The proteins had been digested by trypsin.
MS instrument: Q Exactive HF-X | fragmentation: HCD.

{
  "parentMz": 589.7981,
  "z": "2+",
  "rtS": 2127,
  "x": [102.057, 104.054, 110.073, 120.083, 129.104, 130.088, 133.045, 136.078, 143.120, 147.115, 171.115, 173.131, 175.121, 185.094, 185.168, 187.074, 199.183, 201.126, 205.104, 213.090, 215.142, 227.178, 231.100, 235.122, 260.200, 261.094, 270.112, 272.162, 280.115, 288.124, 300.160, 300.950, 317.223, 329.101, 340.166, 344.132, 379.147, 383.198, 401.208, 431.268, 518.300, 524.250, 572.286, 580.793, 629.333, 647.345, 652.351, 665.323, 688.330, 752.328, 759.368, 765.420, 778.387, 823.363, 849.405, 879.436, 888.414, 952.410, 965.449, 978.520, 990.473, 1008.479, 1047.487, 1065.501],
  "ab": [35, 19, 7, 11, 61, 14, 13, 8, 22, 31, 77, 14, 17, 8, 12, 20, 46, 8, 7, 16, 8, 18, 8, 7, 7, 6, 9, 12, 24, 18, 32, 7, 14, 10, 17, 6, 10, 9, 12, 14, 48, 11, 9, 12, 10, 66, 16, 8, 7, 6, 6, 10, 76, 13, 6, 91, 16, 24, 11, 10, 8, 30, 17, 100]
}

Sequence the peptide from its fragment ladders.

The neutral mass of the precursor (m/z 589.7981, 2+) is 1177.582 Da.

y series, read from the C-terminus, beginning at water plus a proton (19.018):
y1 147.115: +128.097 = K
y2 260.200: +113.085 = L/I
y3 317.223: +57.023 = G
y4 431.268: +114.045 = N
y5 518.300: +87.032 = S
y6 647.345: +129.045 = E
y7 778.387: +131.042 = M
y8 879.436: +101.049 = T
y9 1008.479: +129.043 = E
y10 1065.501: +57.022 = G
Mass difference, last y ion to MH+: 113.09 = L/I

b series | from N-terminus | start H+ (1.007):
b2 171.115: +170.108 = possibly A + V, or G + L/I
b3 300.160: +129.045 = E
b4 401.208: +101.048 = T

Peptide matched to the spectrum: LGETMESNGLK, computed mass 1177.565 Da. Caveat: nothing in these steps tells L from I.

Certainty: firm, 99%
Peak annotations: 102.057 = imm(E) | 104.054 = imm(M) | 129.104 = y1-18 | 130.088 = y1-17 | 143.120 = a2 | 147.115 = y1 | 171.115 = b2 | 187.074 = internal-GE | 213.090 = internal-ET-18 | 231.100 = internal-ET | 260.200 = y2 | 261.094 = internal-ME | 270.112 = internal-GET-18 | 272.162 = a3 | 288.124 = internal-GET | 300.160 = b3 | 317.223 = y3 | 383.198 = b4-18 | 401.208 = b4 | 431.268 = y4 | 518.300 = y5 | 524.250 = y10-18^2 | 580.793 = prec-18^2 | 629.333 = y6-18 | 647.345 = y6 | 778.387 = y7 | 879.436 = y8 | 990.473 = y9-18 | 1008.479 = y9 | 1047.487 = y10-18 | 1065.501 = y10